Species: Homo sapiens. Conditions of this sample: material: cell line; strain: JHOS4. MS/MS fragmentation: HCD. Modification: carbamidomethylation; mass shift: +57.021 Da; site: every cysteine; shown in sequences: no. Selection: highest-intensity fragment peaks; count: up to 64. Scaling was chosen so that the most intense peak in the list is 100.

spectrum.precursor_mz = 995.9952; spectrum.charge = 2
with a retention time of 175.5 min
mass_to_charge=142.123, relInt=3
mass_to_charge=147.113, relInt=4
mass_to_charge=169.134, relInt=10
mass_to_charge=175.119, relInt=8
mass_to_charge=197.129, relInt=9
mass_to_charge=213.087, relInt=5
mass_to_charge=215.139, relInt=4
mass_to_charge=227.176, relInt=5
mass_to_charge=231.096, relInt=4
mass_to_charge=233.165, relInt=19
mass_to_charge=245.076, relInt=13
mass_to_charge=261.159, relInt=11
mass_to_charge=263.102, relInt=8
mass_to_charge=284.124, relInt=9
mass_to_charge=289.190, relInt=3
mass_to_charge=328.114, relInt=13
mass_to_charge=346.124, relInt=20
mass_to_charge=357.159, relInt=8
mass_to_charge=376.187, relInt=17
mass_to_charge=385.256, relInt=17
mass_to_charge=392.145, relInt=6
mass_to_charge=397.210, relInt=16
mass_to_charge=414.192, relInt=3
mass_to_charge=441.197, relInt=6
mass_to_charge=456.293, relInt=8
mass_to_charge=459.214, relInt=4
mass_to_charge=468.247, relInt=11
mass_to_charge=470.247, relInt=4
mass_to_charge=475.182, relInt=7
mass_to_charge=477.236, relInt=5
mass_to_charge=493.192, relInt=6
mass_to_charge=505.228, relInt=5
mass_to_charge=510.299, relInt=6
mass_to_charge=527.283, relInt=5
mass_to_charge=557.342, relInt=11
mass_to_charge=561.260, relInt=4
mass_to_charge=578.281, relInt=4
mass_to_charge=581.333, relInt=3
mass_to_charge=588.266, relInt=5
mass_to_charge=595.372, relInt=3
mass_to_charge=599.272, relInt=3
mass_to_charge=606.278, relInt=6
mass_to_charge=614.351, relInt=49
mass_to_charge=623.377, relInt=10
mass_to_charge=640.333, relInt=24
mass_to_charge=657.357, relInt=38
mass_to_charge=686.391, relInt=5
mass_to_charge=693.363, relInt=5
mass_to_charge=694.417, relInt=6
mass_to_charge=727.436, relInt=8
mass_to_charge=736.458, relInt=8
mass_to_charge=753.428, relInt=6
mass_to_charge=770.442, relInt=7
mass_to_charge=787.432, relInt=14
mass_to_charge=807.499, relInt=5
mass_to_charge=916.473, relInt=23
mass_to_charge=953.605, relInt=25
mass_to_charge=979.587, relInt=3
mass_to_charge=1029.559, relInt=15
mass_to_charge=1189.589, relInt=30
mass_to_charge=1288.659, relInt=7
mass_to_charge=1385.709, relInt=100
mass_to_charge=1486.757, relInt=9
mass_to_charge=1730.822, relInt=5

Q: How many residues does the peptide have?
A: A total of 17 residues.

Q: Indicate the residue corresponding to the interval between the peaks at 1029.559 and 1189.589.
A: The residue matching the gap of 160.030 is cysteine (C) with carbamidomethylation, residue mass 160.031.

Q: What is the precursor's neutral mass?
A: The neutral mass is 1989.976 Da, from (m/z − 1.00728) × 2.

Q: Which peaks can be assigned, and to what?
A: 175.119 is y1 +R; 385.256 is y3 +PL; 456.293 is y4 +A; 557.342 is y5 +T; 787.432 is y7 +TE; 916.473 is y8 +E; 1029.559 is y9 +I; 1189.589 is y10 +C; 1288.659 is y11 +V; 1385.709 is y12 +P; 693.363 is y12++; 1486.757 is y13 +T; 1730.822 is y15 +DE; 261.159 is b2 +LF; 376.187 is b3 +D; 505.228 is b4 +E; 606.278 is b5 +T; 588.266 is b5-H2O; 233.165 is a2; 477.236 is a4; 578.281 is a5; 169.134 is internal PV-CO; 197.129 is internal PV; 213.087 is internal ET-H2O; 231.096 is internal ET; 245.076 is internal DE; 263.102 is internal FD; 328.114 is internal DET-H2O; 346.124 is internal DET; 357.159 is internal PVC; 392.145 is internal FDE; 470.247 is internal PVCI; 493.192 is internal FDET

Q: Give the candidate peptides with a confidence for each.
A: LFDETPVCIETETAPLR
Chance of being right: 99%

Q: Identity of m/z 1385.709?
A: What appears at m/z 1385.709 is y12, namely the last 12 residues (PVCIETETAPLR), charge 1+.

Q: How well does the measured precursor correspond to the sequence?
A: A theoretical m/z of 995.9931 puts the error at +2.1 ppm.

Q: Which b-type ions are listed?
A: b2, b3, b4 and b5.

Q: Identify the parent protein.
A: Leucine-rich repeat transmembrane protein FLRT3 (FLRT3, Q9NZU0), residues 489 to 505.